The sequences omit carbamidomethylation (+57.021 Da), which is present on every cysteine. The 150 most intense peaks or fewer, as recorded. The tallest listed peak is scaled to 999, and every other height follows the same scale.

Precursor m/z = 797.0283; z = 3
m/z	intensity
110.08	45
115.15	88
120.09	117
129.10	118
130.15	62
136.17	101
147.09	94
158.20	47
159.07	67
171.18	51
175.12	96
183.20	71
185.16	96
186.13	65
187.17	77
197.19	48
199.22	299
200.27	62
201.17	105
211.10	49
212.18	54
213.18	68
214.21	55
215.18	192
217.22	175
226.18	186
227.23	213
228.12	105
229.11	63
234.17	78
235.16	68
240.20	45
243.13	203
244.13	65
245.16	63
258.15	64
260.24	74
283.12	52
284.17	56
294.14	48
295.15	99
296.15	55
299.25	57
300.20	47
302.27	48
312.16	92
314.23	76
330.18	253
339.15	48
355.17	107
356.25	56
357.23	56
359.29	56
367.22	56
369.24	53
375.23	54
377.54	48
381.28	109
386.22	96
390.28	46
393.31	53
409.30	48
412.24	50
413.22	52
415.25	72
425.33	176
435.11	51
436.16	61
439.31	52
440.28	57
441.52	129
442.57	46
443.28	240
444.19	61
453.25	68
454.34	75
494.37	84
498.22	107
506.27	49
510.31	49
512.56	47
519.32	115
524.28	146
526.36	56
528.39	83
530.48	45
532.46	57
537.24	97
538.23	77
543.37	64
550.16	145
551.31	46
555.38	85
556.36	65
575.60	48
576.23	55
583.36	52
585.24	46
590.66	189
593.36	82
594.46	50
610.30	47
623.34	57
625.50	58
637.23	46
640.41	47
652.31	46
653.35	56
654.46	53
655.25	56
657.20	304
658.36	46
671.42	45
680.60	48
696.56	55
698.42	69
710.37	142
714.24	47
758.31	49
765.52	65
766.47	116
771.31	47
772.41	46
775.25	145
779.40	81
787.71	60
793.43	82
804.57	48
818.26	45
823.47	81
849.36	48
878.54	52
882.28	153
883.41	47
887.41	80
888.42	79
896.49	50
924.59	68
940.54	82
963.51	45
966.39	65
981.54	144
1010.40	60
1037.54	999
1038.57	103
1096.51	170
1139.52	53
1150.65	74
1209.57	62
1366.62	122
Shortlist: {"M[Oxidation]M[Oxidation]CADPQLNSLDGTLSELFSK": "90%"}
Calculated mass: 2388.0647 Da
Precursor error: -0.7 ppm
Explained intensity: 13%
Bonds covered: 12 of 20
Precursor neutral mass: 2388.063 Da
Fragment matches: y1 147.09, y2 234.17, y3 381.28, y4 494.37, y5 623.34, y6 710.37, y7 823.47, y8 924.59, y9 981.54, y10 1096.51, y11 1209.57, b2 295.15, b10 2+ 590.66, y1-H2O 129.10, a4 498.22, Imm-F 120.09

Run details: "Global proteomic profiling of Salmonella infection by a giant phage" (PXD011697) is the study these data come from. Sample details: organism: Salmonella enterica serovar Typhimurium; material: cells; medium: M9CA medium with glucose. Protein cleavage by trypsin. The mass spectrometer was Orbitrap Fusion Lumos. MS2 resolution: low (0.5 m/z tolerance).